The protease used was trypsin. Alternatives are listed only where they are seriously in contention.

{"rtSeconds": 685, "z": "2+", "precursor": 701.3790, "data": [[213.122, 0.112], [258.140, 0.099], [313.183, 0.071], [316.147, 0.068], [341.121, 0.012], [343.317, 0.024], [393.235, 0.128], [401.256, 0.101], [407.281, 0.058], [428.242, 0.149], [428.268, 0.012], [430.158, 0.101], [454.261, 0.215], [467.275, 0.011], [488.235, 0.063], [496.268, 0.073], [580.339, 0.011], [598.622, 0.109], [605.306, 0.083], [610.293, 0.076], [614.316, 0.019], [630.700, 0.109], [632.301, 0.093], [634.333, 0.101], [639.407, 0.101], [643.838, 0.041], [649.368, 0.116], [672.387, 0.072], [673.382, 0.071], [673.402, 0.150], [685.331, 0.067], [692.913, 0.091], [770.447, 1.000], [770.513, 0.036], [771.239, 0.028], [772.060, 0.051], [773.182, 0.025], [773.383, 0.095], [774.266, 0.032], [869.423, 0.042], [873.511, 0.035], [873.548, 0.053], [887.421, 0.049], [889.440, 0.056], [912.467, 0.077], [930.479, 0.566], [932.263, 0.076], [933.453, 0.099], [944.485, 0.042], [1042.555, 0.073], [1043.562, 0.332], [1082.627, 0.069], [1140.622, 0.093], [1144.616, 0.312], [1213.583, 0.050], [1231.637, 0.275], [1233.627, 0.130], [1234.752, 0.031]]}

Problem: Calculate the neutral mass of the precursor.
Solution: M = (m/z − 1.00728) × 2 = 1400.743 Da.

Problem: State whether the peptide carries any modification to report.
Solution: Yes: carbamidomethylation on the N-terminus and carbamidomethylation on C5.

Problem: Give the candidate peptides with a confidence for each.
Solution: [+57.0215]-LSTLC[+57.0215]PSAVLQR
How sure: fairly confident, 85%
Runners-up: none

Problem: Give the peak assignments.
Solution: 770.447 is y(7), 930.479 is y(8), 1043.562 is y(9), 1144.616 is y(10), 1231.637 is y(11), 454.261 is b(4)-H2O, 673.402 is y(6), 258.140 is b(2), 632.301 is b(5), 912.467 is y(8)-H2O, 887.421 is b(8), 869.423 is b(8)-H2O

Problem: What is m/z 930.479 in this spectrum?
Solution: It is y(8) at m/z 930.479: the last 8 residues (CPSAVLQR), charge 1+.

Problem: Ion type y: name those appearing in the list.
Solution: y6, y7, y8, y9, y10 and y11.

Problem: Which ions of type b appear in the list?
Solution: b2, b5 and b8.